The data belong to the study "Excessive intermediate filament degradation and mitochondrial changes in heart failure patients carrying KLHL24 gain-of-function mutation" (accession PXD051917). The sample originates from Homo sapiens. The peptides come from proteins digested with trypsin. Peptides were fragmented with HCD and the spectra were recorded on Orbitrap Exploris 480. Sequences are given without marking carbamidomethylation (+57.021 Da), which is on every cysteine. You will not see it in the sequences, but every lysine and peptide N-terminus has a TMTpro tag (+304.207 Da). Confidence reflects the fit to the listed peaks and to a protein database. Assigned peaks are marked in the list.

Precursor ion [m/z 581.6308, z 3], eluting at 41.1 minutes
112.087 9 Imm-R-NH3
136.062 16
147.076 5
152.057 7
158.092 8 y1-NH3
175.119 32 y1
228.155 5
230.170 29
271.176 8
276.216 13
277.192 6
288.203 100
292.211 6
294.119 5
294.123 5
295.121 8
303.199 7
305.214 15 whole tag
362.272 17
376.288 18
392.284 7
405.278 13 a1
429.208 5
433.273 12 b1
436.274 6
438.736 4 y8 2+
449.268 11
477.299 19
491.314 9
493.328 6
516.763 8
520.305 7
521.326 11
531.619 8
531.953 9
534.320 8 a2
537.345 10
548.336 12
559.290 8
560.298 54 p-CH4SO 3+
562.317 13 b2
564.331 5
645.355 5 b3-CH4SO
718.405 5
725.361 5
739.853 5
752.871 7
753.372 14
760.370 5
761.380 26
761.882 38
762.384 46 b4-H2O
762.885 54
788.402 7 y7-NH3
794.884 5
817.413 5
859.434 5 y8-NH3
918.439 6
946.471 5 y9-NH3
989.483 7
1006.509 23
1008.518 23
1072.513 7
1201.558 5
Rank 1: QEM[+15.9949]ASASSSQR[+28.0313]GR
Conf.: 0.35